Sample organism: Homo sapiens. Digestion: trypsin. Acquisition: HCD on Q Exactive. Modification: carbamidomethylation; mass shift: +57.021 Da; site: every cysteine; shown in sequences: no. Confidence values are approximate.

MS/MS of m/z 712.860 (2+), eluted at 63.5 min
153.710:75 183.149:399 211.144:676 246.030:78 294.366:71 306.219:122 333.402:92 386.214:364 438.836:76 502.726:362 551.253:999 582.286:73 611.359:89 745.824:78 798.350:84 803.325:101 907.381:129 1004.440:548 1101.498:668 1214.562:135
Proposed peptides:
1. IPLPPSW(diox)TDNPR, doubtful
Observed mass: 1423.705 Da
Assigned peaks: {"551.253": "y9^2+", "211.144": "b2", "1101.498": "y9", "1004.440": "y8", "183.149": "a2", "386.214": "y3", "502.726": "y8^2+", "1214.562": "y10", "907.381": "y7", "306.219": "b3-H2O", "803.325": "y6-NH3"}